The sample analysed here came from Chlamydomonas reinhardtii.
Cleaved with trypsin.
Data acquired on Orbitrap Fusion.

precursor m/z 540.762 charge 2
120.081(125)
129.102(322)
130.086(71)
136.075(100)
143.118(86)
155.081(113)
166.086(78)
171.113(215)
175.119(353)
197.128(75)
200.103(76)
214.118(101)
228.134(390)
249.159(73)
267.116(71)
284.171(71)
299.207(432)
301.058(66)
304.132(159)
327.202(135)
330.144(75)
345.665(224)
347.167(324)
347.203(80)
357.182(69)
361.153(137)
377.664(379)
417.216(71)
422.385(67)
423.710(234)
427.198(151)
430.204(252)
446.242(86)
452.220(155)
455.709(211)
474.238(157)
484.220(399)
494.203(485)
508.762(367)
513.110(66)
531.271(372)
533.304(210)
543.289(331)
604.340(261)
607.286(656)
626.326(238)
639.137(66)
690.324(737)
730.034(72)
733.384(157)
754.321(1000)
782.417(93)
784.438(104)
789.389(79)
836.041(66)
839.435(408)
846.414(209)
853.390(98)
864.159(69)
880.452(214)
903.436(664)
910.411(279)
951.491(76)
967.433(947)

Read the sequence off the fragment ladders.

Neutral precursor mass: 1079.509 Da, from m/z 540.762 at charge 2+.

y fragments, read from the C-terminus, starting with one water and one proton (19.018):
y1 175.119: +156.101 = R
y3 347.167: +172.048 = maybe D + G; order not shown
y4 494.203: +147.036 = M(+15.99)
y5 607.286: +113.083 = L/I
y6 754.321: +147.035 = M(+15.99)
y7 853.390: +99.069 = V
y8 910.411: +57.021 = G
y9 967.433: +57.022 = G
The gap from the last y ion to the whole peptide (MH+) is 113.08, which corresponds to L/I

b ladder as read from the N-terminus, with a proton (1.007) as the base:
b2 171.113: +170.106 = maybe A + V, or G + L/I; order not shown
b3 228.134: +57.021 = G
b4 327.202: +99.068 = V
b5 474.238: +147.036 = M(+15.99)

These singly charged ions give only part of the sequence: LGGVM[Oxidation]LM[Oxidation][172.048 Da]R. I and L are not distinguished.

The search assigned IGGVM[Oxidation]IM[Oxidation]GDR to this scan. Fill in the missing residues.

GD accounts for the 172.048 gap (calc. 172.048).
Its calculated mass is 1079.510 Da, and the precursor gives 1079.509.

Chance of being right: 0.99
Peak assignments: [(143.118, "a2"), (171.113, "b2"), (175.119, "y1"), (214.118, "internal-GGV"), (228.134, "b3"), (299.207, "a4"), (304.132, "internal-GVM[Oxidation]"), (327.202, "b4"), (330.144, "y3-17"), (345.665, "y6-64^2+"), (347.167, "y3"), (361.153, "internal-GGVM[Oxidation]"), (377.664, "y6^2+"), (417.216, "internal-GVM[Oxidation]I"), (423.710, "y8-64^2+"), (427.198, "y7^2+"), (430.204, "y4-64"), (446.242, "a5"), (452.220, "y9-64^2+"), (455.709, "y8^2+"), (474.238, "b5"), (484.220, "y9^2+"), (494.203, "y4"), (508.762, "prec-64^2+"), (543.289, "y5-64"), (607.286, "y5"), (690.324, "y6-64"), (754.321, "y6"), (789.389, "y7-64"), (846.414, "y8-64"), (853.390, "y7"), (903.436, "y9-64"), (910.411, "y8"), (967.433, "y9")]
Likely co-fragmented peptide: QAFEASVATR [z=2] - b2 200.103, y3 347.203, y5 533.304, y6 604.340, y7 733.384, y8 880.452, y9 951.491